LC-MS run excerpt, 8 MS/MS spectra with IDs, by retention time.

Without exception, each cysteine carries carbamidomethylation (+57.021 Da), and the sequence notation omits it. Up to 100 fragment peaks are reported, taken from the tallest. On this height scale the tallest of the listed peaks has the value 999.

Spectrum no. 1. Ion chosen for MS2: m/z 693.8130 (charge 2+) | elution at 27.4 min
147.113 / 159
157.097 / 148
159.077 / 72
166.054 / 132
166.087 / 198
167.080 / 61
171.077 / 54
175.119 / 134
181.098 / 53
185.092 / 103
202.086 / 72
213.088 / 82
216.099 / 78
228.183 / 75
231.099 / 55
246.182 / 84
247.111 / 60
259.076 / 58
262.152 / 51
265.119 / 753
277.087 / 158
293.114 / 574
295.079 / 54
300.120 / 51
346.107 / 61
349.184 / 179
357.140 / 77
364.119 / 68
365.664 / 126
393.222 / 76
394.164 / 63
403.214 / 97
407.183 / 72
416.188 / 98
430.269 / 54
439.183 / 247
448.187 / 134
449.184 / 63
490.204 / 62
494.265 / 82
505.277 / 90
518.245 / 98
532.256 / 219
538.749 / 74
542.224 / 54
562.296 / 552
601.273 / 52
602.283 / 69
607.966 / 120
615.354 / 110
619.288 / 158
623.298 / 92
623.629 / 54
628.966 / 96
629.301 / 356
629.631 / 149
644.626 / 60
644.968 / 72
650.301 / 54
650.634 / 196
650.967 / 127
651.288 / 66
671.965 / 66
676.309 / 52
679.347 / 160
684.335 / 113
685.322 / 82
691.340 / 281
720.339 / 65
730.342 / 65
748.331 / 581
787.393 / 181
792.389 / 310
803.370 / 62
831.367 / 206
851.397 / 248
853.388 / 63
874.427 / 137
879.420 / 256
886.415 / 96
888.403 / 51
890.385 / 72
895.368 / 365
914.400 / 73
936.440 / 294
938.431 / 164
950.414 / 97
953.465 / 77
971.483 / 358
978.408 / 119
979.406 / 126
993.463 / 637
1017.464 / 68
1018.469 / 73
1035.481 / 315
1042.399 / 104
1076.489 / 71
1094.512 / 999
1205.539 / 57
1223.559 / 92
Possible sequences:
#1 YETGGSTEGGVSSR (99%)
Molecular formula: C55H87N17O25; Matched intensity: 36%; Bond coverage: 12 of 13; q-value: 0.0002
Annotated peaks: y1 = 175.119; internal TGG = 216.099; y2 = 262.152; a2 = 265.119; b2 = 293.114; y3 = 349.184; b3 = 394.164; y5 = 505.277; y12-H2O²⁺ = 538.749; y6 = 562.296; y7 = 691.340; y8 = 792.389; y9 = 879.420; y10 = 936.440; y11 = 993.463; y12 = 1094.512; y13-H2O = 1205.539; y13 = 1223.559

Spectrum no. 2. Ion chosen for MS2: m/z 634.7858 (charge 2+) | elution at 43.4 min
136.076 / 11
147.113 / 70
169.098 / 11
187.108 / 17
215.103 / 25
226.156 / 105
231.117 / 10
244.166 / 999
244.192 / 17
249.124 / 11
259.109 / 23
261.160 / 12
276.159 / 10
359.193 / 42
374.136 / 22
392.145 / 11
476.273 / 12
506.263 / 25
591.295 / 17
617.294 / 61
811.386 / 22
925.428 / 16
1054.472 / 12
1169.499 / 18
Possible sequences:
#1 VDENGYDSELK (90%)
Molecular formula: C53H81N13O23; Matched intensity: 14%; Bond coverage: 7 of 10; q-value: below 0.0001; From protein: Carbonic anhydrase (692876, Q2F607)
Annotated peaks: imm Y = 136.076; y1 = 147.113; a2 = 187.108; b2 = 215.103; y4 = 476.273; y5 = 591.295; y7 = 811.386; y8 = 925.428; y9 = 1054.472; y10 = 1169.499

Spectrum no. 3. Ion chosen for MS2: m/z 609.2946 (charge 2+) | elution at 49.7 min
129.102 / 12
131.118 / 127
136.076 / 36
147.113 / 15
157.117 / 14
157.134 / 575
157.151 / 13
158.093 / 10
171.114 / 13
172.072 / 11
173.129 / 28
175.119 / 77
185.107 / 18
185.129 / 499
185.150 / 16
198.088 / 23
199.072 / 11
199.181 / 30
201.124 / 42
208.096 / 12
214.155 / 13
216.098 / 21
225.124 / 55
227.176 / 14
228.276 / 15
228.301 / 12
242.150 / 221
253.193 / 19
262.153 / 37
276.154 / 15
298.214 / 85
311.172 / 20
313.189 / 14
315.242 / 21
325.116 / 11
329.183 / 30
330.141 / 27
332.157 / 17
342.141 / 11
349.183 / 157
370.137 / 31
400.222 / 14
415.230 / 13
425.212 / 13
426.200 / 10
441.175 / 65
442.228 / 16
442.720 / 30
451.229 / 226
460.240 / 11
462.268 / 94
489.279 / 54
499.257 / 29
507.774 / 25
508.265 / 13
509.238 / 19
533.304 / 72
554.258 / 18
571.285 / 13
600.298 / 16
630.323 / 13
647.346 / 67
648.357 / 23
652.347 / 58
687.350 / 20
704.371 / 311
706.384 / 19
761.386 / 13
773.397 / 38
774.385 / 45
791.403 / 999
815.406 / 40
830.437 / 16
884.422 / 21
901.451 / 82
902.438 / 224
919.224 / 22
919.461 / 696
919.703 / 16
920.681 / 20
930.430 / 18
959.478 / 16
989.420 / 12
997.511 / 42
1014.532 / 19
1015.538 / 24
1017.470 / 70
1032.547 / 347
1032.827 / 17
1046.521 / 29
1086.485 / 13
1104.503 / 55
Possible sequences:
#1 LSSDYYGSVAR (90%)
Molecular formula: C53H80N14O19; Matched intensity: 8%; Bond coverage: 7 of 10; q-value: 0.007; From protein: beta-glucosidase (A0A8R1WFE2)
Annotated peaks: imm Y = 136.076; y1-NH3 = 158.093; a2 = 173.129; y1 = 175.119; b2 = 201.124; y4-NH3 = 415.230; y5 = 489.279; y9²⁺ = 509.238; parent-H2O²⁺ = 600.298; y6 = 652.347; y7 = 815.406; y8 = 930.430; y9 = 1017.470; y10-H2O = 1086.485; y10 = 1104.503
Apparently also in the isolation window: AIIQSGNALSSR/2 at m/z 608.84, with b2 = 185.129; y2 = 262.153; b3 = 298.214; y3 = 349.183; y4 = 462.268; y5 = 533.304; y6 = 647.346; y7 = 704.371; y8 = 791.403; y9 = 919.461; y10 = 1032.547

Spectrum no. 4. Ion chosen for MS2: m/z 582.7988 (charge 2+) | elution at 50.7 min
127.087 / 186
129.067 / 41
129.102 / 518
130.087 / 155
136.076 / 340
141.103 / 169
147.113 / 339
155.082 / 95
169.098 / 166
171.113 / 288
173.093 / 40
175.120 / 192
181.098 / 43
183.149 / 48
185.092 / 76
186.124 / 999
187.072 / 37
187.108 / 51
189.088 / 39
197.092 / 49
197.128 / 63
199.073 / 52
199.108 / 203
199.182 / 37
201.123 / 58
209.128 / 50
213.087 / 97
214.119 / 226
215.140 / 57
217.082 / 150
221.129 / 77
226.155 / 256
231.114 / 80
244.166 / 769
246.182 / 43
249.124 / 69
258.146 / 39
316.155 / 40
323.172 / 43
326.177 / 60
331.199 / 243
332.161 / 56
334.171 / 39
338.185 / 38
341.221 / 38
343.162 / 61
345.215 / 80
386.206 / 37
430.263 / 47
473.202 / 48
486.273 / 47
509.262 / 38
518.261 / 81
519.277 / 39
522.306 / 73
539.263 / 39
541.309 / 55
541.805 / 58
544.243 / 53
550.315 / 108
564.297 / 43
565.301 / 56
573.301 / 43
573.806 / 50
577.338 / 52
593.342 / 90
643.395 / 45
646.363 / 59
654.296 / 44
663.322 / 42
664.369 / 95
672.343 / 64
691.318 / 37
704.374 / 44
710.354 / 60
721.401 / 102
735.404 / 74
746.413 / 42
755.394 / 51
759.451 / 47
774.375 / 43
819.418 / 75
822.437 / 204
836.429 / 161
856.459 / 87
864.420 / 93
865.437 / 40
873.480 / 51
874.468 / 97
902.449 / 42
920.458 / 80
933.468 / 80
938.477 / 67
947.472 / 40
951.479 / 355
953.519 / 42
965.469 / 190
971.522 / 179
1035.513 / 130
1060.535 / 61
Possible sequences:
#1 NVESASFVSPK (99%)
Molecular formula: C51H81N13O18; Matched intensity: 40%; Bond coverage: 9 of 10; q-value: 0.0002
Annotated peaks: y1-H2O = 129.102; y1-NH3 = 130.087; y1 = 147.113; a2 = 186.124; b2-NH3 = 197.092; b2 = 214.119; y2 = 244.166; y3 = 331.199; b3 = 343.162; y4 = 430.263; y5 = 577.338; y6-H2O = 646.363; y6 = 664.369; y7 = 735.404; y8 = 822.437; y9-H2O = 933.468; y9 = 951.479
Apparently also in the isolation window: KPDIM(+15.99)AFTPK/2 at m/z 582.31, with b2 = 226.155; y3 = 345.215; b6 = 672.343; y6 = 710.354; b8 = 920.458; y9 = 1035.513

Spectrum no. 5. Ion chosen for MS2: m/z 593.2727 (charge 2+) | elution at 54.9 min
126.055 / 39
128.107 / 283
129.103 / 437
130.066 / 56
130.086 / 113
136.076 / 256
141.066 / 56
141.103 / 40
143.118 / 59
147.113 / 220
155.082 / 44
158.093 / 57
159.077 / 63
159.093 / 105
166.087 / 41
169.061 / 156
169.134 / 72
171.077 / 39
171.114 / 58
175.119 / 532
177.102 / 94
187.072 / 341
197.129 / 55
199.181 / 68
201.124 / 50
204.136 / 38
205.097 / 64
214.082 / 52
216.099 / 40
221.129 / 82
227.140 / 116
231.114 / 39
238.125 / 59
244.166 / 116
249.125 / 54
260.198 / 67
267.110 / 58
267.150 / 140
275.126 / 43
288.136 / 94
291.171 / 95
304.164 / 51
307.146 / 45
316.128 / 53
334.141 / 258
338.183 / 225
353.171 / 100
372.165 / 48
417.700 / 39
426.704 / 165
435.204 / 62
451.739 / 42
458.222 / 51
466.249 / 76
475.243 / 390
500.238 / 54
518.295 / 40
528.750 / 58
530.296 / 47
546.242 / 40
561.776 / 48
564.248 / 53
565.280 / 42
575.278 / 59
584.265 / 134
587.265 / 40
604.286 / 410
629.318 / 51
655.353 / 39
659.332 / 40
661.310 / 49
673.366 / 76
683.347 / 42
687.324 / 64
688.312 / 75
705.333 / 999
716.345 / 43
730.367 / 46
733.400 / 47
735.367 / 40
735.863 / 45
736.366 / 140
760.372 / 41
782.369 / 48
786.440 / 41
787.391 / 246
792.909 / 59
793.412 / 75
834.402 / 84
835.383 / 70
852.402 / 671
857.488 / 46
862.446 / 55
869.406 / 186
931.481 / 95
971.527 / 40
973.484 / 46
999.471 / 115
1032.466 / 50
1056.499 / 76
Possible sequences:
#1 EGFFTEHYR (99%)
Molecular formula: C55H72N14O16; Matched intensity: 53%; Bond coverage: 8 of 8; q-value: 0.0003; From protein: Cytochrome b5-related protein (101740224, A0A8R2AGF3)
Annotated peaks: imm Y = 136.076; y1-NH3 = 158.093; a2 = 159.077; b2-H2O = 169.061; y1 = 175.119; internal GF-CO = 177.102; b2 = 187.072; internal GF = 205.097; internal FT-CO = 221.129; internal FT-H2O = 231.114; internal FT = 249.125; internal EH = 267.110; b3-H2O = 316.128; b3 = 334.141; y2 = 338.183; y5²⁺ = 353.171; y6-H2O²⁺ = 417.700; y6²⁺ = 426.704; y3 = 475.243; y7²⁺ = 500.238; y8²⁺ = 528.750; b5-H2O = 564.248; parent-H2O²⁺ = 584.265; y4-NH3 = 587.265; y4 = 604.286; y5-H2O = 687.324; y5-NH3 = 688.312; y5 = 705.333; y6-NH3 = 835.383; y6 = 852.402; y7 = 999.471; y8 = 1056.499

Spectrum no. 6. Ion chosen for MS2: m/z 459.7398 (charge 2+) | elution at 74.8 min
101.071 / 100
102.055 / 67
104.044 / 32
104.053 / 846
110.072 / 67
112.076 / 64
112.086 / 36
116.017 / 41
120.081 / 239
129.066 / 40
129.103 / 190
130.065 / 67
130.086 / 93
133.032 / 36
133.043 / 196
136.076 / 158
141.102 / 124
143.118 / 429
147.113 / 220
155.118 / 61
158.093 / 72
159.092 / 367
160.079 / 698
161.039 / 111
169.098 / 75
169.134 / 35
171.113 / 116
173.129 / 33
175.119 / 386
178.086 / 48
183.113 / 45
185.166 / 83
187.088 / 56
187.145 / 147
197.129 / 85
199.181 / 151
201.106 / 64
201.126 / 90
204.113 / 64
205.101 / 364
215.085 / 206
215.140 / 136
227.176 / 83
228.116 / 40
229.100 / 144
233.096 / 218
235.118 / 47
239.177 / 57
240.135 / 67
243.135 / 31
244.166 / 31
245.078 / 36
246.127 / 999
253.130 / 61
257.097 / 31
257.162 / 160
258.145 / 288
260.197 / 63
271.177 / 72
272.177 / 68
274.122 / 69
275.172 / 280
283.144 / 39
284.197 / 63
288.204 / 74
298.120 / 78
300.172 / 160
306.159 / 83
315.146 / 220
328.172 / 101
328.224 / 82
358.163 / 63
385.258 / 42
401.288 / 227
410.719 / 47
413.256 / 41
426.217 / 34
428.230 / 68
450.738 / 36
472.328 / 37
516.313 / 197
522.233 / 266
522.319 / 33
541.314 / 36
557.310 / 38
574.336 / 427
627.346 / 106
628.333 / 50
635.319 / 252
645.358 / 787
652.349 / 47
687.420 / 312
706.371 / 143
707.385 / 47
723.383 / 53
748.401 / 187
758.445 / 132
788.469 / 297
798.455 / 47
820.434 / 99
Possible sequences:
#1 CIEDLLR (99%)
Molecular formula: C38H67N11O13S; Matched intensity: 25%; Bond coverage: 6 of 6; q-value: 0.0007
Annotated peaks: imm E = 102.055; imm R-NH3 = 112.086; a1 = 133.043; y1-NH3 = 158.093; y1 = 175.119; a2 = 246.127; y2-NH3 = 271.177; b2 = 274.122; y2 = 288.204; internal IED = 358.163; y3 = 401.288; parent-H2O²⁺ = 450.738; y4 = 516.313; y5-H2O = 627.346; y5-NH3 = 628.333; y5 = 645.358; y6 = 758.445

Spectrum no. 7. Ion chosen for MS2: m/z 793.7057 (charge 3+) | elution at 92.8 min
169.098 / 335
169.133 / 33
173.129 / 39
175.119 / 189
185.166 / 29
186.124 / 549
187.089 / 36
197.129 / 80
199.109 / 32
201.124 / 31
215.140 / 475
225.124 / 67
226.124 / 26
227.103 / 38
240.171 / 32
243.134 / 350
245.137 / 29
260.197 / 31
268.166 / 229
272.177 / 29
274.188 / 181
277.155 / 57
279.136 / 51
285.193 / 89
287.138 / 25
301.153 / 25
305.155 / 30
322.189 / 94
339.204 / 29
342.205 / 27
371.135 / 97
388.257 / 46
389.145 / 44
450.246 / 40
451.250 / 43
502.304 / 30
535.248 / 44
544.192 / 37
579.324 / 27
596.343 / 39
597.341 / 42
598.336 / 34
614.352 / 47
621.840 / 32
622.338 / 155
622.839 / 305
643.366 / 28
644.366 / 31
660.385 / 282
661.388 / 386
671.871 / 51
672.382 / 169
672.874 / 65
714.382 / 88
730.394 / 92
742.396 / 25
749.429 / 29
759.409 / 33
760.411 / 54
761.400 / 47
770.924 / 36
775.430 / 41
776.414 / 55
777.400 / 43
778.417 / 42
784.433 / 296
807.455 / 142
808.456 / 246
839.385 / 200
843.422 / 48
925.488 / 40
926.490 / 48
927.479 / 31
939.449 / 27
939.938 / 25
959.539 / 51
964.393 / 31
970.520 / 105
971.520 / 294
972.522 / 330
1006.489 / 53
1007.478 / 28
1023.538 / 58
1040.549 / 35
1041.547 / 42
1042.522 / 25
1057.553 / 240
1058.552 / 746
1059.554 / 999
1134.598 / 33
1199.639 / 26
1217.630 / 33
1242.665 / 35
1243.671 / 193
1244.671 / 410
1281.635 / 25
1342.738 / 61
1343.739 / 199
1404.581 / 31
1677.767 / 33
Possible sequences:
#1 DSWITVPESDDKYEPDIDVR (90%)
Molecular formula: C104H155N25O39; Matched intensity: 9%; Bond coverage: 9 of 19; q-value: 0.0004; From protein: Uncharacterized protein (101744296, A0A8R2AY27)
Annotated peaks: y1 = 175.119; y2 = 274.188; b3-H2O = 371.135; b3 = 389.145; y4 = 502.304; y6 = 714.382; y14²⁺ = 839.385; y7 = 843.422; y16²⁺ = 939.449; y8 = 1006.489; y14 = 1677.767

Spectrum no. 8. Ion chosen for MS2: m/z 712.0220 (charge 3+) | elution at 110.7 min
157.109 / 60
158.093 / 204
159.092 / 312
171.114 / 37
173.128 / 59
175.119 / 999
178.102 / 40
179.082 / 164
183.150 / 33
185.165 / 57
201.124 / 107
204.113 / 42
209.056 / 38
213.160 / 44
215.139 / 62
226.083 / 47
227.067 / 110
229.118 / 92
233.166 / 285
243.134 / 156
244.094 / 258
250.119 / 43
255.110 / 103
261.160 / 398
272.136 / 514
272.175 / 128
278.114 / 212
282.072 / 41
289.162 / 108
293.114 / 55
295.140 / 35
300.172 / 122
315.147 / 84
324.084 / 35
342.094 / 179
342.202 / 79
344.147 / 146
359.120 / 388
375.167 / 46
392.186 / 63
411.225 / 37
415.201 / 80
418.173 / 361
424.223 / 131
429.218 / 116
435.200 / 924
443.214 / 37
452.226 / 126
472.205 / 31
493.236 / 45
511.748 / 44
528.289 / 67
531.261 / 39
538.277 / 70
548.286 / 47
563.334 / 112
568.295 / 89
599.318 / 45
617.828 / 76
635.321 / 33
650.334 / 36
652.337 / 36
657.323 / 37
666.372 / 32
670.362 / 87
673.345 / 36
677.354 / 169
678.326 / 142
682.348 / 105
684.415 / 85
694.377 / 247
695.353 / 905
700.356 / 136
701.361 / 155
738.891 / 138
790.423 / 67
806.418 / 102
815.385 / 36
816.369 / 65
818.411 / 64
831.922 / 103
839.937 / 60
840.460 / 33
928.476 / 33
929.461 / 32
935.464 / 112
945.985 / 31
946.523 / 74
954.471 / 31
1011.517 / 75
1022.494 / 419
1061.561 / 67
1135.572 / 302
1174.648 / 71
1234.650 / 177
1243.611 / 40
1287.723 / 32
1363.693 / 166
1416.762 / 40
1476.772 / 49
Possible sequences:
#1 DQDLWLEVLSEENPYKR (99%)
Molecular formula: C95H144N24O32; Matched intensity: 38%; Bond coverage: 12 of 16; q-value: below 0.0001; From protein: Clathrin heavy chain (100233163, B7XFU6)
Annotated peaks: y1-H2O = 157.109; y1-NH3 = 158.093; imm W = 159.092; y1 = 175.119; b2-H2O = 226.083; b2-NH3 = 227.067; b2 = 244.094; b3-NH3 = 342.094; internal LEV = 342.202; b3 = 359.120; internal NPY = 375.167; internal DLW = 415.201; internal WLE = 429.218; b4 = 472.205; y8²⁺ = 511.748; y4 = 563.334; y9²⁺ = 568.295; y10²⁺ = 617.828; y11-H2O²⁺ = 673.345; y11²⁺ = 682.348; y12²⁺ = 738.891; y6 = 806.418; y13²⁺ = 831.922; y7 = 935.464; y15²⁺ = 945.985; y8 = 1022.494; y9 = 1135.572; y10 = 1234.650; y11 = 1363.693; y12 = 1476.772

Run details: Sample origin: Bombyx mori. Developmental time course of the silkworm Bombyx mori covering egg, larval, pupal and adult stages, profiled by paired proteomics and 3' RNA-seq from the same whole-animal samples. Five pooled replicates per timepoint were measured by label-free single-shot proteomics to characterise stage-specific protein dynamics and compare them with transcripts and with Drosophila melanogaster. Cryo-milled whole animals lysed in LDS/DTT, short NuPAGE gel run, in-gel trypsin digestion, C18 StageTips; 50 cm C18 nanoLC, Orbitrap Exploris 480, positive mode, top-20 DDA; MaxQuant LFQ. Recorded for this sample: material: whole animal; time: pupa, day 3 post-pupation; stage: pupa. Proteolysis: trypsin. Acquisition details: instrument Orbitrap Exploris 480, fragmentation HCD.